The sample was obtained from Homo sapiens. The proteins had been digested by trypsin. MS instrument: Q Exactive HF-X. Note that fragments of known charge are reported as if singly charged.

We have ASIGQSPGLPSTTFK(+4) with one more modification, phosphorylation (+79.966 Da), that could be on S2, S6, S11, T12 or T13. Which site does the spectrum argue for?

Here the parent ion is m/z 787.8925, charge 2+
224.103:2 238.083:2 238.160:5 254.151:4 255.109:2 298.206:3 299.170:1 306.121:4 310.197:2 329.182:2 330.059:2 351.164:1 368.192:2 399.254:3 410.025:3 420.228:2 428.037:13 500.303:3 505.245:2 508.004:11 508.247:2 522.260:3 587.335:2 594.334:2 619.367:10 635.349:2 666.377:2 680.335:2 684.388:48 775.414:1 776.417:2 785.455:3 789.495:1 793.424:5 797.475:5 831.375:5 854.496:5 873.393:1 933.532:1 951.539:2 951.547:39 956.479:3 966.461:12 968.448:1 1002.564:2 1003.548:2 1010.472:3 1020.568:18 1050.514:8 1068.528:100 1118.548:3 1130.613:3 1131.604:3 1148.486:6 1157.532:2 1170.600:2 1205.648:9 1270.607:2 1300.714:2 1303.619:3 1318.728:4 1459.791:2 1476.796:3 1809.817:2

The site is S6: ASIGQS(ph)PGLPSTTFK(+4). When tested against b4 at 329.182, y10 at 1118.548 and y12 at 1303.619, the placement at S6 holds and the placement at S2 does not. When tested against y6 at 684.388, y7 at 797.475 and y9 at 951.547, the placement at S6 holds and the placement at S11 does not. S6, not T12, is consistent with y6 at 684.388, y7 at 797.475 and y9 at 951.547.

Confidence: 99%
Fragment ions:
y2	298.206
y3	399.254
y4	500.303
y5	587.335
y6	684.388
y7	797.475
y8	854.496
y9	951.547
y10	1118.548
y12	1303.619
b4	329.182
y6-18	666.377
y9-18	933.532
y10-98	1020.568
y12-98	1205.648
y13-98	1318.728
b3-18	254.151
b8-98	680.335
b9-98	793.424
b9-18	873.393
int(IGQ)	299.170